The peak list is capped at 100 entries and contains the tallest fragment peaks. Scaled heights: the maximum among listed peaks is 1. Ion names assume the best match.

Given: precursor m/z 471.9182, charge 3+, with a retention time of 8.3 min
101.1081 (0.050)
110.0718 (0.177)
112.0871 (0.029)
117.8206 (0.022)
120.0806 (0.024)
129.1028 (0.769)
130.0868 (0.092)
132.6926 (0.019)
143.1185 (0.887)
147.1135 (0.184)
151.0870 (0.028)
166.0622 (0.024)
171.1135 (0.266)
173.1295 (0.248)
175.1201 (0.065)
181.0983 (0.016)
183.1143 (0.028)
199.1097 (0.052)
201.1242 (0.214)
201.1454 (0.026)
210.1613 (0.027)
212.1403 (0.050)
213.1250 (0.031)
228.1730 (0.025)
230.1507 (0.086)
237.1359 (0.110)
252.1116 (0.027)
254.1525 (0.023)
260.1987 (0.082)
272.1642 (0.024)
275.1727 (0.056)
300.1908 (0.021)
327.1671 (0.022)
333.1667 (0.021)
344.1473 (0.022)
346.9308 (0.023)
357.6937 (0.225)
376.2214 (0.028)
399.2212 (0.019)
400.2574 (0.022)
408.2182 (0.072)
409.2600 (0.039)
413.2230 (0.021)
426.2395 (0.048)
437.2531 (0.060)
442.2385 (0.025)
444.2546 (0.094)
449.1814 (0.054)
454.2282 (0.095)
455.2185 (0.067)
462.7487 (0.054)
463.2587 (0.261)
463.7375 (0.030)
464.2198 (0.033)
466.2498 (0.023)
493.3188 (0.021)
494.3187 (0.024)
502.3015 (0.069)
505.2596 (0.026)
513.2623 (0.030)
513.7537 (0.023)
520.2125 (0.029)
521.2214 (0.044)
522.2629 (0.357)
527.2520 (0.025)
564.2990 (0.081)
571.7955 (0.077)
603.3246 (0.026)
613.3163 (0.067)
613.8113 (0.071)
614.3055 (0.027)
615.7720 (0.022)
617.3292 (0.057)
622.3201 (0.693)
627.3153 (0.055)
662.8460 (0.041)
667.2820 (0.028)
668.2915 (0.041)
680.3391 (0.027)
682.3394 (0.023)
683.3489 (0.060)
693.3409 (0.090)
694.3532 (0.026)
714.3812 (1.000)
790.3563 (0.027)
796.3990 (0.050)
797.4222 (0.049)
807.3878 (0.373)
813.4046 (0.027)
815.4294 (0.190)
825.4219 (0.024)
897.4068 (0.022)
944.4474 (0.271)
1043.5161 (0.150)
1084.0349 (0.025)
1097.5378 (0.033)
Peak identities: 147.1135 [y1], 275.1727 [y3], 376.2214 [y4], 564.2990 [y6], 693.3409 [y7], 807.3878 [y8], 944.4474 [y9], 1043.5161 [y10], 522.2629 [y10^2], 571.7955 [y11^2], 622.3201 [y12^2], 171.1135 [b2], 272.1642 [b3], 129.1028 [y1-H2O], 130.0868 [y1-NH3], 201.1242 [y2-NH3], 790.3563 [y8-NH3], 513.7537 [y10-NH3^2], 613.3163 [y12-H2O^2], 613.8113 [y12-NH3^2], 662.8460 [y13-H2O^2], 254.1525 [b3-H2O], 143.1185 [a2], 237.1359 [internal-VH], 252.1116 [internal-HN], 300.1908 [internal-VTV], 437.2531 [internal-TVVH], 101.1081 [imm. K], 110.0718 [imm. H]
Peptide: AVTVVHNETSTGAK
Match confidence: near certain
Molecular formula: C59H100N18O22 | Calculated mass: 1412.7260 Da | Precursor mass error: +4.8 ppm | Intensity explained: 56% | Bonds covered: 10 of 13 | Protein match: Aspartate aminotransferase (aspC, Q6M080) | Organism: Methanococcus maripaludis | Neutral mass: 1412.733 Da | Order taken from the database: A1-V2, T9-S10, G12-A13
Probable second peptide in the scan: KTPDEVVR, 2+, precursor 472.27. Ions: 175.1201 [y1], 230.1507 [b2], 502.3015 [y4], 617.3292 [y5], 714.3812 [y6], 815.4294 [y7]

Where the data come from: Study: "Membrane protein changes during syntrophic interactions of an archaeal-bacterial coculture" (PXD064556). Species in the dataset: Nitratidesulfovibrio vulgaris str. Hildenborough and Methanococcus maripaludis S2. Proteolytic enzyme: trypsin. The peptide ions were fragmented by HCD; the mass spectrometer was Orbitrap Exploris 480.